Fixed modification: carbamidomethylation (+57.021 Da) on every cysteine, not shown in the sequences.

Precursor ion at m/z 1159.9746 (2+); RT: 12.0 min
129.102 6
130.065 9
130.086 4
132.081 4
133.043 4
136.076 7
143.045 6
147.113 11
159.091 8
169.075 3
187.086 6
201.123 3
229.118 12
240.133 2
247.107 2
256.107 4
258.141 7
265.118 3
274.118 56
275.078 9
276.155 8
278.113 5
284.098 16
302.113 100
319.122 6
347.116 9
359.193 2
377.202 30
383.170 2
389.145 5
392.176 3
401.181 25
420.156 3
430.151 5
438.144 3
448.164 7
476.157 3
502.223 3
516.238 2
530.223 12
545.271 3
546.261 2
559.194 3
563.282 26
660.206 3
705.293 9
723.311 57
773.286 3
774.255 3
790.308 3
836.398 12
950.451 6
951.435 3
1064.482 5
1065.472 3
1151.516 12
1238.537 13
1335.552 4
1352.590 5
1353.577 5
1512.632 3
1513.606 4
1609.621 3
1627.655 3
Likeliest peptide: DWVEYNCNSSNNICWTEK - 99%
Modified residues: only the fixed ones
Theoretical neutral mass: 2317.9368 Da
Precursor mass error: -0.9 ppm
Share of listed intensity explained: 79%
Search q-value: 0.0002
Measured neutral mass: 2317.935 Da
Stretches of unproven order: D1-W2, Y5-C7
Explained peaks:
129.102 6 y1-H2O
130.065 9 ?
130.086 4 y1-NH3
132.081 4 ?
133.043 4 Imm-C(cam)
136.076 7 Imm-Y
143.045 6 ?
147.113 11 y1
159.091 8 Imm-W
169.075 3 ?
187.086 6 ?
201.123 3 int. VE-CO
229.118 12 int. VE
240.133 2 ?
247.107 2 ?
256.107 4 ?
258.141 7 ?
265.118 3 ?
274.118 56 a2
275.078 9 int. NC
276.155 8 y2
278.113 5 int. YN
284.098 16 ?
302.113 100 b2
319.122 6 int. CW-CO
347.116 9 int. CW
359.193 2 y3-H2O
377.202 30 y3
383.170 2 b3-H2O
389.145 5 ?
392.176 3 ?
401.181 25 b3
420.156 3 ?
430.151 5 int. CWT-H2O
438.144 3 int. YNC
448.164 7 int. CWT
476.157 3 int. NCNS
502.223 3 ?
516.238 2 ?
530.223 12 b4
545.271 3 y4-H2O
546.261 2 y4-NH3
559.194 3 ?
563.282 26 y4
660.206 3 ?
705.293 9 ?
723.311 57 y5
773.286 3 ?
774.255 3 ?
790.308 3 b6-NH3
836.398 12 y6
950.451 6 ?
951.435 3 ?
1064.482 5 y8
1065.472 3 ?
1151.516 12 y9
1238.537 13 y10
1335.552 4 y11-NH3
1352.590 5 y11
1353.577 5 ?
1512.632 3 ?
1513.606 4 ?
1609.621 3 y13-NH3
1627.655 3 ?

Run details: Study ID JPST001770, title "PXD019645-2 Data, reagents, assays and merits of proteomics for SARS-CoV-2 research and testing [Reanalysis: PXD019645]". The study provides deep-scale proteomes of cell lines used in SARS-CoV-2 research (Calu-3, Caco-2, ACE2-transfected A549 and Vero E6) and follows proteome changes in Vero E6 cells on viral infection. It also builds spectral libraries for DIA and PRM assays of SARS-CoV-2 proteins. The protein sample was treated with trypsin for digestion. The instrument was Orbitrap Fusion Lumos.